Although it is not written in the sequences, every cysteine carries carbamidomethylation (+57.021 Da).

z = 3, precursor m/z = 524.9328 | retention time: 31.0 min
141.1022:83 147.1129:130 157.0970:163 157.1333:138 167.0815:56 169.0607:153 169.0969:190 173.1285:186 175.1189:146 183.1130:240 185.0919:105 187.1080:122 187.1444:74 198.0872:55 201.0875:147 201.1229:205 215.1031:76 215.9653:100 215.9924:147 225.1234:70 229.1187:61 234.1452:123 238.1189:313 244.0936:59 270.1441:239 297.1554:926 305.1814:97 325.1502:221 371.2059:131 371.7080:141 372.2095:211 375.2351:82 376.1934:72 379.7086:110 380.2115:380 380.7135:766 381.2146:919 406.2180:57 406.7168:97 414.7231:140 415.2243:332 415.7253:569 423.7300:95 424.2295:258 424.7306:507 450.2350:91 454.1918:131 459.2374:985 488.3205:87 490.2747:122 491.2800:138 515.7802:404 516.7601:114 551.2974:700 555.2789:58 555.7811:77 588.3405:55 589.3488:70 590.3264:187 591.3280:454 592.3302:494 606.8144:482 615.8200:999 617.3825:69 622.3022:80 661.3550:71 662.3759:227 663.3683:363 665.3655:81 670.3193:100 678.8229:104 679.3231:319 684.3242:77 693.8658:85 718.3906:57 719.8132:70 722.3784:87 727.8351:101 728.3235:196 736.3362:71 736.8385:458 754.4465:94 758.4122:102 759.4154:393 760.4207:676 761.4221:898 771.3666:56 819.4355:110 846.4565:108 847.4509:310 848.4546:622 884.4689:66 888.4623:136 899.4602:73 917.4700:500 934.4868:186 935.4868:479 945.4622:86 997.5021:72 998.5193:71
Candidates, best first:
1) EGGVEALPTREEASK | firm
Modifications: none
Error: -1.6 ppm
Intensity explained: 23%
Species: Bos taurus
Precursor neutral mass: 1571.777 Da
Order not fixed by the main ion series: P8-E12
Fragment assignments:
147.1129: y1
169.0607: b2-H2O
234.1452: y2
244.0936: b3
305.1814: y3
325.1502: b4-H2O
450.2350: y8-H2O++
454.1918: b5-H2O
459.2374: y8++
515.7802: y9++
551.2974: y10++
606.8144: y11-H2O++
615.8200: y11++
693.8658: y13++
722.3784: y14++
899.4602: y8-H2O
917.4700: y8

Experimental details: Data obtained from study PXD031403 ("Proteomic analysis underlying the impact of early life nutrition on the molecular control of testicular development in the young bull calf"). Organism: Bos taurus. Recorded for this sample: material: testes parenchyma. Peptides were generated by digestion with trypsin. Instrument = Q Exactive; fragmentation = HCD.